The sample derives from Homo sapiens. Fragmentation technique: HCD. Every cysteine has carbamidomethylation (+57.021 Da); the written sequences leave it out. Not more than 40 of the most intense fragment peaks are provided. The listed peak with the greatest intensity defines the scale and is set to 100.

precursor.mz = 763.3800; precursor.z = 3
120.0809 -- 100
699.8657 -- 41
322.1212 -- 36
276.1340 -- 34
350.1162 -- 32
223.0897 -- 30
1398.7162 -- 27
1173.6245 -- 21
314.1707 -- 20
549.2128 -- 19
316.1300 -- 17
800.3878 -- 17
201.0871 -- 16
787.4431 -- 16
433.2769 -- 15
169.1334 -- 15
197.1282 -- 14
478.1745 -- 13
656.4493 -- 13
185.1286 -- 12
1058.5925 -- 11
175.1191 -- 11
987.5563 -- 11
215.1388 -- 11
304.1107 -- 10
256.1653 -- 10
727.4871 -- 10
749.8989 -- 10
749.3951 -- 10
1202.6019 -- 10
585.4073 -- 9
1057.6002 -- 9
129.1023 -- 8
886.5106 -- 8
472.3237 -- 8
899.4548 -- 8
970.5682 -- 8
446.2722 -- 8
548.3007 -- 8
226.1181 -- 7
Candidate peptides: {"(+42.01)-CFQAEIVPVTTTVHDDKGTK": "high"}
Modified residues: acetylation on the N-terminus
Chemical formula: C99H158N26O34S
Intensity explained: 65%
Measured neutral mass: 2287.118 Da
Order not shown by the fragments: C1-F2, E5-I6, P8-V9, H14-D15, K17-K20
Labelled peaks: 433.28 y4 | 548.30 y5 | 800.39 y7 | 899.45 y8 | 1202.60 y11 | 1398.72 y13 | 699.87 y13++ | 749.40 y14++ | 350.12 b2 | 478.17 b3 | 549.21 b4 | 129.10 y1-H2O | 322.12 a2 | 169.13 internal VP-CO | 197.13 internal VP | 201.09 internal AE | 276.13 internal FQ | 314.17 internal AEI | 120.08 imm F | 749.90 y14++ isotope